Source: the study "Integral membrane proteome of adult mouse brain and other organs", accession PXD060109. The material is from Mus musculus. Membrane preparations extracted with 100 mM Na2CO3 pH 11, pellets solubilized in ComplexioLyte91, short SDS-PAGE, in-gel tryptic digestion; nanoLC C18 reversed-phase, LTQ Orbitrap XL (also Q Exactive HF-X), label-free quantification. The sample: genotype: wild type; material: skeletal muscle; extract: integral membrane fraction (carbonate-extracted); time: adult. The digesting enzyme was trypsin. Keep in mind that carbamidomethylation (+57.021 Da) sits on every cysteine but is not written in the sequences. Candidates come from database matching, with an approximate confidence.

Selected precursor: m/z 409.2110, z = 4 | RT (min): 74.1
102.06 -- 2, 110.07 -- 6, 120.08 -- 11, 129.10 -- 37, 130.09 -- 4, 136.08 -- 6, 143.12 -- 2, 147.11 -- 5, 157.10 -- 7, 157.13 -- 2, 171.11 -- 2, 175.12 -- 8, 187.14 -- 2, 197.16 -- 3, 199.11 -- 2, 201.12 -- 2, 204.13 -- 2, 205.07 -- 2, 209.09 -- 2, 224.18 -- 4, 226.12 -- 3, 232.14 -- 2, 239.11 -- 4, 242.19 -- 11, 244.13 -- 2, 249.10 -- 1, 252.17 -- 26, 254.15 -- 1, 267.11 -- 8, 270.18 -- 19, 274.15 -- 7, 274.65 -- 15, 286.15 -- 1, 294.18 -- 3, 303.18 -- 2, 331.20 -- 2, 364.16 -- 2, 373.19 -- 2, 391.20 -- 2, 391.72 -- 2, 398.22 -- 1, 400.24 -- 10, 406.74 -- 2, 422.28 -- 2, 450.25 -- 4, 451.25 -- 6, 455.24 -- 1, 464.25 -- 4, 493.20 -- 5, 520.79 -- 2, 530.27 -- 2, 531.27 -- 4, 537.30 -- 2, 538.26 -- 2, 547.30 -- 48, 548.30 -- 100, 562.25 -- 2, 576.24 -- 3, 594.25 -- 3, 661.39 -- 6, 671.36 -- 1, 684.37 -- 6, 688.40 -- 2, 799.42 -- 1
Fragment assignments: y1 +K = 147.11 | y2 +F = 294.18 | y3 +K = 422.28 | y4 +D = 537.30 | y5 +F = 684.37 | y6(2+) +K = 406.74 | y7(2+) +D = 464.25 | y8(2+) +L = 520.79 | b2 +[+27.9949]-TH = 267.11 | b3 +P = 364.16 | b4 +E = 493.20 | b5 +T = 594.25 | y1-H2O = 129.10 | y1-NH3 = 130.09 | y6-NH3(2+) = 398.22 | y7-H2O(2+) = 455.24 | b2-H2O = 249.10 | b5-H2O = 576.24 | a1 = 102.06 | a2 = 239.11 | immonium H = 110.07 | immonium F = 120.08
Proposed peptide: [+27.9949]-THPETLDKFDKFK
Conf.: fairly high, 85%
Mods: formylation on the N-terminus; Monoisotopic mass: 1632.8148 Da; Precursor error: +0.1 ppm; Bonds covered: 11 of 12; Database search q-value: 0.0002; Protein match: Myoglobin (Mb, P04247); Residues: 36-48; Measured neutral mass: 1632.815 Da